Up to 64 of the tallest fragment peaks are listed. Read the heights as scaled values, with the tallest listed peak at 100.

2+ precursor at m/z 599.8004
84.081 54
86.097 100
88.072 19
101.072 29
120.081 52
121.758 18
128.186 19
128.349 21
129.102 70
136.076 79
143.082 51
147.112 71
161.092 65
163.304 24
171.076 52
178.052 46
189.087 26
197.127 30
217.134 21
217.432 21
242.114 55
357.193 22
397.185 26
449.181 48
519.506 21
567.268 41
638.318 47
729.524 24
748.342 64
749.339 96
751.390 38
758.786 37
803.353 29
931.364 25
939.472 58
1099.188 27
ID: STASTIAT[+27.9949]YQK
How sure: 85%
PTMs: formylation on T8
Molecular formula: C51H83N13O20
Theoretical neutral mass: 1197.5877 Da
Mass error: -1.2 ppm
Intensity explained: 51%
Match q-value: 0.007
Source protein: TonB-dependent Receptor Plug Domain (SAMN05444388_10978, A0A1M5S0F2)
Position in protein: 325-335
Protein's organism: Flavobacterium johnsoniae
Assigned peaks: immonium L/I = 86.097, immonium Y = 136.076, y1 = 147.112, y1-H2O = 129.102, a2 = 161.092, y8 = 939.472, b3-H2O = 242.114, immonium K-NH3 = 84.081, b2-H2O = 171.076, y5 = 638.318, y4 = 567.268, y6 = 751.390, immonium Q = 101.072, b2 = 189.087

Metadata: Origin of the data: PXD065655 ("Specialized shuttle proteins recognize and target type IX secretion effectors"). The sample is from Flavobacterium johnsoniae. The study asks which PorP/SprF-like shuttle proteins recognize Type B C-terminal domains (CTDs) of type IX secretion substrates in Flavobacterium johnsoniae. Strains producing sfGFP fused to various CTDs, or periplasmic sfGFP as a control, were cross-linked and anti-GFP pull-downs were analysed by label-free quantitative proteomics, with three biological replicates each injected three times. Conditions of this sample: strain: CJ1827 (streptomycin-resistant derivative of ATCC 17061); material: cell lysate; medium: Casitone Yeast Extract (CYE); extract: anti-GFP co-immunoprecipitation after DSSO cross-linking. Protease: trypsin. Recorded on Q Exactive Plus. Peaks come from MaxQuant's processed lists, in which most multiply charged fragments are given as 1+.